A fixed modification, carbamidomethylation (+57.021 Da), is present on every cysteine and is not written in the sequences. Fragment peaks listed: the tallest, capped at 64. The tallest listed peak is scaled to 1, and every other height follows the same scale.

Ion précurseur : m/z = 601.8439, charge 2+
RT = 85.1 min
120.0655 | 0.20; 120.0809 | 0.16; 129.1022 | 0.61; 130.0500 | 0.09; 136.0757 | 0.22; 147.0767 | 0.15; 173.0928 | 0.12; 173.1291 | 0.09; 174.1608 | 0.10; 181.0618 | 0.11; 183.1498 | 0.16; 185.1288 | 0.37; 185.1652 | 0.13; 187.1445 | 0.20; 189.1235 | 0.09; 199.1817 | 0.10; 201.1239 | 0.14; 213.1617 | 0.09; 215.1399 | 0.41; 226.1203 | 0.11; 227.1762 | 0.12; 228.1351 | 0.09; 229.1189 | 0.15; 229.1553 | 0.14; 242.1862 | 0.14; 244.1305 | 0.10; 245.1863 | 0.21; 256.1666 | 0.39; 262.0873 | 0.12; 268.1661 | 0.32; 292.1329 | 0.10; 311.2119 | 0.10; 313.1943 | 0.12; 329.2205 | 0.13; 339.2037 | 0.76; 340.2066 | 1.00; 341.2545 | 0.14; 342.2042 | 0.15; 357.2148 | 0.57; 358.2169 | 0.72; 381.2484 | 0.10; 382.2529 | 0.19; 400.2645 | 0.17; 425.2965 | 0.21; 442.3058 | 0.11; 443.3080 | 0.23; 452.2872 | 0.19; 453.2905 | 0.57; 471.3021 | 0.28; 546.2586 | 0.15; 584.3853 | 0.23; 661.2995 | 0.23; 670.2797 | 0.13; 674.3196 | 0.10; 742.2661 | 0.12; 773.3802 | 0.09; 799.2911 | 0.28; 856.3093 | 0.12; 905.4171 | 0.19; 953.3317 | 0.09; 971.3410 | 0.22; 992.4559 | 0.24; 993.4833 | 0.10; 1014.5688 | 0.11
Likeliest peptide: none found
Measured neutral mass: 1201.673 Da

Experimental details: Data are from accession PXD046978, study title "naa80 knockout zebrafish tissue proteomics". Source organism: Danio rerio. Sample conditions: material: gut; genotype: wild type. Proteolytic enzyme: trypsin. Instrument = Orbitrap Exploris 480; fragmentation = HCD.